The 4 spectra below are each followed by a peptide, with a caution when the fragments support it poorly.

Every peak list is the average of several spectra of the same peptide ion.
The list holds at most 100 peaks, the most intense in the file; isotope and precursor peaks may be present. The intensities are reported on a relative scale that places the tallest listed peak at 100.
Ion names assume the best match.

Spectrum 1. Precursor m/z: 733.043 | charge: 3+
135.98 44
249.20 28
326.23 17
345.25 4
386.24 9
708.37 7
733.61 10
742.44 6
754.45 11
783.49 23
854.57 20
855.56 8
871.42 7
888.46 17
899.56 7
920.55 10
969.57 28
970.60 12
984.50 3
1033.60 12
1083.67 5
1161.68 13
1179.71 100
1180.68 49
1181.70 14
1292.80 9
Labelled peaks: imm Y (135.98); a(2) (249.20); y(7) (783.49); y(8) (854.57); y(8) 13C (855.56); b(8)-NH3 (888.46); y(9) (969.57); y(9) 13C (970.60); y(11)-H2O (1161.68); y(11) (1179.71); y(11) 13C (1180.68); y(12) (1292.80)
Possible identities: {"YLNEDGNVIPLDAGTIDHLK": "90%"}
Calculated mass: 2196.1063 Da

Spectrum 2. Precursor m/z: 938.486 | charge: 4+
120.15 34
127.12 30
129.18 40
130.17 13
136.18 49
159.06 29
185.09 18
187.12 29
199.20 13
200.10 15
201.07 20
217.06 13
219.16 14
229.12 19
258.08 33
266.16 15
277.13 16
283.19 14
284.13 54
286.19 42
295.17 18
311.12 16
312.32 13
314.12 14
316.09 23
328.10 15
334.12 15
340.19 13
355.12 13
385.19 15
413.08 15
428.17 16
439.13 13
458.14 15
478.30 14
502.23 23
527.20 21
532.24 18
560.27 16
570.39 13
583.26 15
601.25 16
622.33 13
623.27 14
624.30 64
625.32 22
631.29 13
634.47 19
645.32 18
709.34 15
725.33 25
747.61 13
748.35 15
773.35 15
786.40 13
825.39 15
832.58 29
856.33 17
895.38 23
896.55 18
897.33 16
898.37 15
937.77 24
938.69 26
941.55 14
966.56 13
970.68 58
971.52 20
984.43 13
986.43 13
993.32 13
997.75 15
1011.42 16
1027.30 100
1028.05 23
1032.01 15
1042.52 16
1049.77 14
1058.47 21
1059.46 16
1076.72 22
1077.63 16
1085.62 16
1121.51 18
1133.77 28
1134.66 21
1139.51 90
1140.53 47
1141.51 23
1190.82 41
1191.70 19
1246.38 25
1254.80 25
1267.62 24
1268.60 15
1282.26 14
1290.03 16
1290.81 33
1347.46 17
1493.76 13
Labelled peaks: imm F (120.15); imm Y (136.18); imm W (159.06); y(3)^2 (200.10); a(2) (258.08); y(2)-H2O (266.16); y(2) (284.13); b(2) (286.19); b(3)-H2O (355.12); y(9)^2 (478.30); b(4) (502.23); y(5) (527.20); y(11)^2 (570.39); b(5)-H2O (583.26); b(5) (601.25); y(6) (624.30); y(6) 13C (625.32); y(12)^2 (634.47); y(7) (725.33); y(14)^2 (747.61); b(6) (748.35); y(16)^2 (832.58); b(7) (895.38); y(18)^2 (970.68); y(19)^2 (1027.30); y(10) (1042.52); b(8) (1058.47); b(8) 13C (1059.46); y(20)^2 (1076.72); y(21)^2 (1133.77); y(11) (1139.51); y(11) 13C (1140.53); y(22)^2 (1190.82); y(12) (1267.62); y(12) 13C (1268.60); y(24)^2 (1290.81); y(25)^2 (1347.46); y(14) (1493.76)
Possible identities: {"VWSEVFFYLAQN(+0.98)NVLFEGILLKPSMVTPGADHK": "40%", "VWSEVFFYLAQ(+0.98)NNVLFEGILLKPSMVTPGADHK": "30%", "VWSEVFFYLAQNN(+0.98)VLFEGILLKPSMVTPGADHK": "25%"}
Localization is not certain.

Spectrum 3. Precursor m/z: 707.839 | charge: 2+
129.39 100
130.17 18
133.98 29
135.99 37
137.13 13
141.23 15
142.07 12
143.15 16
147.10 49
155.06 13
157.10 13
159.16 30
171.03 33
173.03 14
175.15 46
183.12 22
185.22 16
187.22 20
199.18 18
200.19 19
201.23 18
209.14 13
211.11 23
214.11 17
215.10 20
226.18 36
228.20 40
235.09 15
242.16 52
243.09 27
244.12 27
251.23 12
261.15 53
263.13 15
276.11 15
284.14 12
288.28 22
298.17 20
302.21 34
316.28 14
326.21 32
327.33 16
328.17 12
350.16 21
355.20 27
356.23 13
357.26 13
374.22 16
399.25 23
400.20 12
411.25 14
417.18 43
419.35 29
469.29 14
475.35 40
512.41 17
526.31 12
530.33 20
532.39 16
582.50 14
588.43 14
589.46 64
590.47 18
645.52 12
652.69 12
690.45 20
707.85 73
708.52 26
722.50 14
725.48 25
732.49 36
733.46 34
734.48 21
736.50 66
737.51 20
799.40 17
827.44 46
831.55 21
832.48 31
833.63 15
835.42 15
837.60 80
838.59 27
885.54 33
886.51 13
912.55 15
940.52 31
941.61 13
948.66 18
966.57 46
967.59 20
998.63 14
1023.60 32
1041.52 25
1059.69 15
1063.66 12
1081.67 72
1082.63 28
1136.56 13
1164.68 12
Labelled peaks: a(2) (159.16); y(1) (175.15); b(2) (187.22); y(2) (288.28); b(3)-H2O (316.28); y(3) (419.35); y(4) (532.39); y(5) (589.46); y(5) 13C (590.47); y(6) (736.50); y(6) 13C (737.51); y(7) (837.60); y(7) 13C (838.59); y(8) (966.57); y(8) 13C (967.59); y(9) (1081.67); y(9) 13C (1082.63)
Possible identities: {"VSM(+15.99)DETFGLMLR": "99%"}
Calculated mass: 1413.6632 Da

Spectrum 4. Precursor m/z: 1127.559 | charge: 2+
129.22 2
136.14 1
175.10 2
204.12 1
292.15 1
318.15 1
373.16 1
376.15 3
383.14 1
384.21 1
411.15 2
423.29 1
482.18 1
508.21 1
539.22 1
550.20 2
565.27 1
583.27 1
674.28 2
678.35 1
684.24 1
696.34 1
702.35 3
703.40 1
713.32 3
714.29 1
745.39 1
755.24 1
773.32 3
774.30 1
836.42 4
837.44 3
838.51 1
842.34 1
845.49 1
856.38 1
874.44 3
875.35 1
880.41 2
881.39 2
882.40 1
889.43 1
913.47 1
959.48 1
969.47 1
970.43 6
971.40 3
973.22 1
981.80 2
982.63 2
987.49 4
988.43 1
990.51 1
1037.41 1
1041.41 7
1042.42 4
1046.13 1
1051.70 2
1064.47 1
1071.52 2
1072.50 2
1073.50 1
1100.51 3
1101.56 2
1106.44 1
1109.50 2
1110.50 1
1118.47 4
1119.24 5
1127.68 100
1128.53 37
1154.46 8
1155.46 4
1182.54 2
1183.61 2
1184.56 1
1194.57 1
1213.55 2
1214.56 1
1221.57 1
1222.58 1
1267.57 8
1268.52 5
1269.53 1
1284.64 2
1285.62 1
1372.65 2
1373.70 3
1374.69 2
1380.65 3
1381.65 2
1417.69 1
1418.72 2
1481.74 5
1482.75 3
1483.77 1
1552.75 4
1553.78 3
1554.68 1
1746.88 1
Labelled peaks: y(1) (175.10); b(2) (292.15); b(4) (508.21); y(6) (550.20); b(5) (565.27); a(6) (674.28); b(6)-H2O (684.24); b(6) (702.35); b(6) 13C (703.40); y(7) (713.32); y(7) 13C (714.29); a(7) (745.39); b(7)-H2O (755.24); b(7) (773.32); b(7) 13C (774.30); y(8) (842.34); y(17)^2 (845.49); b(8)-H2O (856.38); b(8) (874.44); b(8) 13C (875.35); y(9) (913.47); a(9) (959.48); b(9)-H2O (969.47); y(10) (970.43); y(10) 13C (971.40); b(9) (987.49); b(9) 13C (988.43); y(11) (1041.41); y(11) 13C (1042.42); y(21)^2 (1046.13); b(10) (1100.51); b(10) 13C (1101.56); p-H2O^2 (1118.47); y(12) (1154.46); y(12) 13C (1155.46); b(11) (1213.55); b(11) 13C (1214.56); y(13) (1267.57); y(13) 13C (1268.52); b(12) (1284.64); b(12) 13C (1285.62); y(14) (1380.65); y(14) 13C (1381.65); y(15) (1481.74); y(15) 13C (1482.75); y(16) (1552.75); y(16) 13C (1553.78); y(18) (1746.88)
Possible identities: {"YKSEGHATIILAGAEYGSGSSR": "99%"}
Calculated mass: 2253.1026 Da

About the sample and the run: Species: Zea mays. Fragmentation was carried out by HCD. MS2 resolution: low (0.5 m/z tolerance).